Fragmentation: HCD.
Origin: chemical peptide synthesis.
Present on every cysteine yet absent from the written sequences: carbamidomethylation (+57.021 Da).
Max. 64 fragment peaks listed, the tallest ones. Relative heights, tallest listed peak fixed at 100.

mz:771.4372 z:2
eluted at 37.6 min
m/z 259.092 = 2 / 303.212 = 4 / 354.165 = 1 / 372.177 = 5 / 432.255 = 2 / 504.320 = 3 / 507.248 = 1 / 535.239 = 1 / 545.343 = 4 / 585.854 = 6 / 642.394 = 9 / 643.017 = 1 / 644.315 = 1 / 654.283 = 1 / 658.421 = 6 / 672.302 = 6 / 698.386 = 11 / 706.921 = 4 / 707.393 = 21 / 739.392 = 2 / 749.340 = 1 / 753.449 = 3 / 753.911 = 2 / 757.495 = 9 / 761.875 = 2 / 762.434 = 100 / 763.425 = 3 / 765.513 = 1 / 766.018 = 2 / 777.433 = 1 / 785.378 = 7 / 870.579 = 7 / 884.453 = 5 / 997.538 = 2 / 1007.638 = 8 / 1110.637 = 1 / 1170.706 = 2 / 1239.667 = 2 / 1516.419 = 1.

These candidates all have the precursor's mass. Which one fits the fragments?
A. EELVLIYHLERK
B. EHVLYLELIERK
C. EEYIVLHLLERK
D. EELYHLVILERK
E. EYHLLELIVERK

D

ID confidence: 99%
Fragment ions: 259.092 (b2); 303.212 (y2); 354.165 (b3-H2O); 372.177 (b3); 432.255 (y3); 504.320 (y8++); 507.248 (a4); 535.239 (b4); 545.343 (y4); 585.854 (y9++); 642.394 (y10++); 654.283 (b5-H2O); 658.421 (y5); 672.302 (b5); 698.386 (b11++); 706.921 (y11++); 757.495 (y6); 762.434 (prec-H2O++); 785.378 (b6); 870.579 (y7); 884.453 (b7); 997.538 (b8); 1007.638 (y8); 1110.637 (b9); 1170.706 (y9); 1239.667 (b10)